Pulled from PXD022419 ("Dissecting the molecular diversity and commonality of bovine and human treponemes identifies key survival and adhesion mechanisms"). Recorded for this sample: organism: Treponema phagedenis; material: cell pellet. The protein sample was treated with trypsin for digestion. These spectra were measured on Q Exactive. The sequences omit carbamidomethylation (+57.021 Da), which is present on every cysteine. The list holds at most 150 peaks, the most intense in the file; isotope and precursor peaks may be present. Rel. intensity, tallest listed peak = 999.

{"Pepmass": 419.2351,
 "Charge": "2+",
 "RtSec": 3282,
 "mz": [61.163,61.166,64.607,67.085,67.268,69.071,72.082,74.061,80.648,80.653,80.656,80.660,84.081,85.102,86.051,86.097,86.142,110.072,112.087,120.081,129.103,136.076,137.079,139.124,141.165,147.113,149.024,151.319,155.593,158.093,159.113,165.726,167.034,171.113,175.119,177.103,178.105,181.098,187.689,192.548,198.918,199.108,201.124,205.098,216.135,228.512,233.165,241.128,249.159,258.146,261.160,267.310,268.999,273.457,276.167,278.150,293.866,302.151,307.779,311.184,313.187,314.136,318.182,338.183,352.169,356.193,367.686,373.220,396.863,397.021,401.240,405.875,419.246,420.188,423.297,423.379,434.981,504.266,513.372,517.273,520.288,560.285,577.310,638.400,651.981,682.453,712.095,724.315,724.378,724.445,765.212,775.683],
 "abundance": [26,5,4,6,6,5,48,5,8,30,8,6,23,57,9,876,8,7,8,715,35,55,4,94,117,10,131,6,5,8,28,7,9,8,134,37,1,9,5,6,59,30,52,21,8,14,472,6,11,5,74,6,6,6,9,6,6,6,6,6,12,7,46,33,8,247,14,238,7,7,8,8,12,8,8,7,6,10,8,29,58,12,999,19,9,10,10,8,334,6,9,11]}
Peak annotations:
ion	m/z
imm. T	74.061
imm. L/I	86.097
imm. R-NH3	112.087
imm. F	120.081
y1-NH3	158.093
internal-PT-CO	171.113
y1	175.119
internal-FG-CO	177.103
internal-FG-CO iso1	178.105
internal-PT-H2O	181.098
internal-PT	199.108
internal-FG	205.098
a2	233.165
b2	261.160
y2	276.167
internal-GFP	302.151
b3	318.182
y3-NH3	356.193
y3	373.220
y4	520.288
y5-NH3	560.285
y5	577.310
y6	724.378
Candidates, best first: {"LFGFPTR": "almost certain"}
Mods: none; Monoisotopic mass: 836.4545 Da; Mass error: +1.4 ppm; Share of listed intensity explained: 78%; Cleavages seen: 6 of 6; Protein: Holliday junction branch migration complex subunit RuvA (ruvA, A0A0B7GU66); Position in protein: 60-66